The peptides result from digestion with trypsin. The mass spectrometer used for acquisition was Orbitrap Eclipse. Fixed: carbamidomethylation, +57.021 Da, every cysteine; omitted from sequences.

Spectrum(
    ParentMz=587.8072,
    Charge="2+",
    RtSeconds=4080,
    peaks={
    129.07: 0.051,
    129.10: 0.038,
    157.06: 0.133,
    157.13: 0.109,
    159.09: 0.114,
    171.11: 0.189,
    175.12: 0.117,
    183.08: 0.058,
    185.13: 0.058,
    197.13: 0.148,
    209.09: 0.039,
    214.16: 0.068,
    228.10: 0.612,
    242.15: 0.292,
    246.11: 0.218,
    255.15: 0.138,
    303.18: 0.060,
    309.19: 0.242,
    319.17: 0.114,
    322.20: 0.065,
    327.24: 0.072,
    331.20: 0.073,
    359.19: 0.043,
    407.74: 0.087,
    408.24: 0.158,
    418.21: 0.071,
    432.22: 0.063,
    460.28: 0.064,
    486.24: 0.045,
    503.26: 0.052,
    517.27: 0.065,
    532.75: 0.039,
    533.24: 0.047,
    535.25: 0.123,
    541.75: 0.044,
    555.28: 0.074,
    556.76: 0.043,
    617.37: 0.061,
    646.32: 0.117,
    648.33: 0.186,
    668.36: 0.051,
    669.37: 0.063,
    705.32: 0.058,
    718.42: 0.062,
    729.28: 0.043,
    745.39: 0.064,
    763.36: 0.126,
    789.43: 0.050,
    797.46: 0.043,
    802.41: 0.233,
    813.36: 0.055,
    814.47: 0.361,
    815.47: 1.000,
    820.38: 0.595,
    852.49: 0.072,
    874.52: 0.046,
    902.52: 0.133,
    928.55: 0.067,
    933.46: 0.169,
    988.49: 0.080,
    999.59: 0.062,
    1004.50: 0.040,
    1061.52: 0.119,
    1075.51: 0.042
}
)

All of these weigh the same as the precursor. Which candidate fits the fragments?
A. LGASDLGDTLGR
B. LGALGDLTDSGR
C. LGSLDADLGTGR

The peptide is LGALGDLTDSGR (B). Matches (b and y ions) = 6 for A, 11 for B and 4 for C.

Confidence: secure, 99%
Peak assignments:
b_2	171.11
y_1	175.12
a_3	214.16
b_3	242.15
y_3	319.17
y_5	535.25
y_6	648.33
y_7	763.36
y_8	820.38
y_9	933.46
y_10	1004.50
y_11	1061.52
Likely co-fragmented peptide: VSWGVEVGGER, charge 2, m/z 587.80; its peaks: y_4 418.21, y_5 517.27, y_6 646.32, y_7 745.39, y_8 802.41, y_9 988.49, y_10 1075.51